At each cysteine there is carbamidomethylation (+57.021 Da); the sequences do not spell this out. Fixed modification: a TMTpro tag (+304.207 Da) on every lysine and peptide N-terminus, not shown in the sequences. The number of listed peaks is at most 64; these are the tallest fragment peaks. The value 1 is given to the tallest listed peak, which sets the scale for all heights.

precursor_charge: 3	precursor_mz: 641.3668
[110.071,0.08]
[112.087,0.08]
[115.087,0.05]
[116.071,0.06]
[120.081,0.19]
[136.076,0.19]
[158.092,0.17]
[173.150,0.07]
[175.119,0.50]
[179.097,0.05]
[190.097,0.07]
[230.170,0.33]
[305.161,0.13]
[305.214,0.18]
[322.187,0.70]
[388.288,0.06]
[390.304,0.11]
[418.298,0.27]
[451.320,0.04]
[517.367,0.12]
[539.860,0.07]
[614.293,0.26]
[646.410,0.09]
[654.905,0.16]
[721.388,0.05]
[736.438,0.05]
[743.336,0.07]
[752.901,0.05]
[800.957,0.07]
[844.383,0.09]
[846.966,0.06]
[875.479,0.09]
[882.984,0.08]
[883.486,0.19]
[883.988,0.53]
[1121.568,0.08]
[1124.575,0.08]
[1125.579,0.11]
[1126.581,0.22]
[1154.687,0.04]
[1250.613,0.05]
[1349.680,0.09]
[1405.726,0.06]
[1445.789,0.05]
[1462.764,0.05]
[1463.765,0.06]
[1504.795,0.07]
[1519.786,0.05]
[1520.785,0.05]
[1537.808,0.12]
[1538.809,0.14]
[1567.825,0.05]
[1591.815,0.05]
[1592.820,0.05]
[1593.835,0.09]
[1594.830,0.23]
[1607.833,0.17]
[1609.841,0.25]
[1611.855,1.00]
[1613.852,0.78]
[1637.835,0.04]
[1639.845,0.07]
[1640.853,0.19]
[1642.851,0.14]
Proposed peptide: LVEKTEYEFR
ID confidence: 99%
Other contenders: -
Modified residues: only the fixed ones
Elemental formula: C76[13C]14H142N16[15N]4O25
Precursor mass error: -1.1 ppm
Share of listed intensity explained: 38%
Bond coverage: 9 of 9
From protein: Titin (TTN, Q8WZ42)
Location: 29535-29544
Precursor neutral mass: 1921.079 Da
Order taken from the database: none
Annotation: 112.09 = immonium R-NH3, 120.08 = immonium F, 136.08 = immonium Y, 158.09 = y1-NH3, 175.12 = y1, 305.16 = y2-NH3, 305.21 = tag ion, 322.19 = y2, 390.30 = a1, 418.30 = b1, 517.37 = b2, 539.86 = b4 2+, 614.29 = y4, 646.41 = b3, 654.91 = b6 2+, 736.44 = b7 2+, 743.34 = y5, 752.90 = y9 2+, 800.96 = b8 2+, 844.38 = y6, 1405.73 = y8, 1504.80 = y9

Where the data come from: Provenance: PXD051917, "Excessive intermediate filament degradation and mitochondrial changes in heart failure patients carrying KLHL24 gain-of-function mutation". The material is from Homo sapiens. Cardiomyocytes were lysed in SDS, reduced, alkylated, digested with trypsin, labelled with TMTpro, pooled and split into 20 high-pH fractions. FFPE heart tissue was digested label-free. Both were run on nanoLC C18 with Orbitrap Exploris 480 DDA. Cleavage enzyme: trypsin. Which instrument and fragmentation? Orbitrap Exploris 480 and HCD.